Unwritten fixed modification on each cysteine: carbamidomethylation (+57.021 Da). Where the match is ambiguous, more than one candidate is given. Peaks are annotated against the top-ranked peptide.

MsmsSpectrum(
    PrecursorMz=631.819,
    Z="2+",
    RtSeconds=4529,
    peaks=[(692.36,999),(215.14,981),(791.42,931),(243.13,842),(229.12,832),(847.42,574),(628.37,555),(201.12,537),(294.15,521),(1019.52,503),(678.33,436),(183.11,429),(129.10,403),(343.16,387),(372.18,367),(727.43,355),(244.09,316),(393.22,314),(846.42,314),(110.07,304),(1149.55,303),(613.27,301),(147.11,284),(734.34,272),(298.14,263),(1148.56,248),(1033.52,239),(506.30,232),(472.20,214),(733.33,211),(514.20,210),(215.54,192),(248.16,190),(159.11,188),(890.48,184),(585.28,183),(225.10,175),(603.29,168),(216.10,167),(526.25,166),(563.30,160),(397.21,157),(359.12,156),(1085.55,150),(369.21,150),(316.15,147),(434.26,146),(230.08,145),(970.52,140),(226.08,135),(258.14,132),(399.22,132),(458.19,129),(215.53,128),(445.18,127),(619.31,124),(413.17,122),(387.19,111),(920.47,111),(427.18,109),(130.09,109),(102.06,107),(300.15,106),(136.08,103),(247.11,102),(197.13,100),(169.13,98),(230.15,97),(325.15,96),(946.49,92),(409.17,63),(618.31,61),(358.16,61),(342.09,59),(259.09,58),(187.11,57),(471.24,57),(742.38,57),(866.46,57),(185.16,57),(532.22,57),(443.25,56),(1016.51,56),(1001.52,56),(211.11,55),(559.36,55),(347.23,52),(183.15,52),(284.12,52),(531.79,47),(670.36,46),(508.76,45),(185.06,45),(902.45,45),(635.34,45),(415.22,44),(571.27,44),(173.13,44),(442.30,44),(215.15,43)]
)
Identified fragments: 147.11 y1, 294.15 y2, 393.22 y3, 506.30 y4, 635.34 y5, 692.36 y6, 920.47 y8, 1149.55 y10, 229.12 b2, 343.16 b3, 472.20 b4, 571.27 b5, 129.10 y1-H2O, 130.09 y1-NH3, 230.15 y2-CH4SO, 442.30 y4-CH4SO, 628.37 y6-CH4SO, 727.43 y7-CH4SO, 970.52 y9-CH4SO, 1016.51 y9-H2O, 508.76 y9-H2O(2+), 1085.55 y10-CH4SO, 211.11 b2-H2O, 325.15 b3-H2O, 201.12 a2, 300.15 GEI internal, 359.12 DNE internal, 399.22 VGEI internal, 458.19 DNEV internal, 102.06 immonium E
Match: IDNEVGEIVM(+15.99)K, probability 0.99
Formula: C53H91N13O20S | Measured neutral mass: 1261.623 Da | Order taken from the database: none

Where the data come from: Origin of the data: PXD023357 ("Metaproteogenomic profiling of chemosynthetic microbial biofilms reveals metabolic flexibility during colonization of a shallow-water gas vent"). Sample conditions: organism: microbial mat metagenome (Epsilon- and Gammaproteobacteria); material: filamentous microbial biofilm; setting: shallow-water marine gas vent, about 3 m depth; extract: total protein, Laemmli buffer and urea, in-gel trypsin digest; method: label-free nanoLC-MS/MS, C18, Q Exactive HF, data-dependent acquisition. Protease: trypsin.